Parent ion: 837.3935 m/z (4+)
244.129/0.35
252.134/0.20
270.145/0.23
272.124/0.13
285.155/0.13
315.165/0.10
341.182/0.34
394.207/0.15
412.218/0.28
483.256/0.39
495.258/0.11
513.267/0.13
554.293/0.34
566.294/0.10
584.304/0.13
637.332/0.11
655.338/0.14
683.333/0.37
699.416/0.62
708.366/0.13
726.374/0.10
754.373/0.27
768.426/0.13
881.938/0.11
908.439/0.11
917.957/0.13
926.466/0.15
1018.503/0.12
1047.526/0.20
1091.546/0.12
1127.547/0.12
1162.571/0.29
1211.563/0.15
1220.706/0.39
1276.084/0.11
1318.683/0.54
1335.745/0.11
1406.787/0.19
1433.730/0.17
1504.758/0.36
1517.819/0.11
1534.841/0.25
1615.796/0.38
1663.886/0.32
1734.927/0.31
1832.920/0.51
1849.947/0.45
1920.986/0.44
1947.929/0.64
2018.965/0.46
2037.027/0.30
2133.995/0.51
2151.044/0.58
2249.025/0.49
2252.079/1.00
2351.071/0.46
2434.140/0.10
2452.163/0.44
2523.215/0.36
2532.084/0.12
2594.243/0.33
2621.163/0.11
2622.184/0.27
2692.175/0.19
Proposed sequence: TAAPTAAAAAEATDDADAEQADARPKS(+79.97)PVQSIR (0.95)
Modifications: phosphorylation on S27
Precursor mass error: -0.8 ppm
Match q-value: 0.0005
Protein: PH domain-containing protein (SMACR_01261, A0A8S8ZXG5)
Location: 725-757
Taxon: Sordaria macrospora
Neutral mass: 3345.545 Da
Order taken from the database: T1-A3, T5-A6, A10-E11, A12-T13, A18-Q20, A23-R24, P25-S27, P28-R33
Fragment assignments: {"b(3)": 244.129, "int. APT-H2O": 252.134, "int. APT": 270.145, "int. AAE": 272.124, "int. AAAA": 285.155, "int. VQS": 315.165, "b(4)": 341.182, "int. PVQS": 412.218, "int. PTAAAA": 483.256, "b(6)-H2O": 495.258, "b(6)": 513.267, "b(7)-H2O": 566.294, "b(7)": 584.304, "b(8)-H2O": 637.332, "b(8)": 655.338, "y(6)": 699.416, "b(9)-H2O": 708.366, "b(9)": 726.374, "y(7)-H3PO4": 768.426, "b(11)-H2O": 908.439, "b(11)": 926.466, "y(19)-H3PO4²⁺": 1018.503, "y(9)": 1091.546, "y(11)-H3PO4": 1220.706, "y(11)": 1318.683, "y(12)-H3PO4": 1335.745, "y(13)-H3PO4": 1406.787, "y(12)": 1433.730, "y(13)": 1504.758, "y(14)-H3PO4": 1534.841, "y(14)-NH3": 1615.796, "y(15)-H3PO4": 1663.886, "y(16)-H3PO4": 1734.927, "y(16)": 1832.920, "y(17)-H3PO4": 1849.947, "y(18)-H3PO4": 1920.986, "y(17)": 1947.929, "y(18)": 2018.965, "y(19)": 2133.995, "y(20)-H3PO4": 2151.044, "y(20)": 2249.025, "y(21)-H3PO4": 2252.079, "y(23)-H3PO4": 2452.163, "y(24)-H3PO4": 2523.215, "y(25)-H3PO4": 2594.243, "y(24)": 2621.163, "y(24) 13C": 2622.184, "y(25)": 2692.175}

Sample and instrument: The sample analysed here came from Sordaria macrospora. Conditions of this sample: strain: R19027 (wild type); genotype: wild type; genome: PRJNA391581; material: mycelium; time: 7 days; medium: BMM liquid medium; method: trypsin digestion, pH 8. The sample was digested using trypsin.